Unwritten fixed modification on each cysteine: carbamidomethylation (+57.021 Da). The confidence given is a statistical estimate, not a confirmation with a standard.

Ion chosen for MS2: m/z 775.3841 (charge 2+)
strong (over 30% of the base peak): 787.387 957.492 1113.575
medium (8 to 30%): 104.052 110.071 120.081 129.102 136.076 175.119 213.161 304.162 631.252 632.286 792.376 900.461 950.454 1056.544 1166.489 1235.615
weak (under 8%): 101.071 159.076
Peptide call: TGMFGVGIPYSQHR
Certainty: confident
PTMs: none | Theoretical neutral mass: 1548.7507 Da | Precursor mass error: +1.9 ppm | Bonds covered: 7 of 13 | Protein: Transmembrane protein (TGME49_233220, S8F2E2) | Position in protein: 1050-1063 | Organism: Toxoplasma gondii | Observed mass: 1548.754 Da | Order not shown by the fragments: T1-G2, M3-F4, P9-H13
Fragment annotation:
mz,ion
175.119,y1
787.387,y6
900.461,y7
957.492,y8
1056.544,y9
1113.575,y10
159.076,b2
632.286,b7-H2O
304.162,int(FGV)
101.071,imm Q
104.052,imm M
110.071,imm H
120.081,imm F
136.076,imm Y

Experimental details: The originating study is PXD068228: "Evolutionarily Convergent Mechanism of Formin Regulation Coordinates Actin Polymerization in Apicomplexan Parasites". Organism: Toxoplasma gondii ME49. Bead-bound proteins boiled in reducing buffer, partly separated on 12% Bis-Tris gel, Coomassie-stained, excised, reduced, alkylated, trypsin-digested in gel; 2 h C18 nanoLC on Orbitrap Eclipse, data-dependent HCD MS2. Sample conditions: strain: ME49; extract: in-gel tryptic digest. Proteins were proteolysed with trypsin. The spectra were recorded on Orbitrap Eclipse.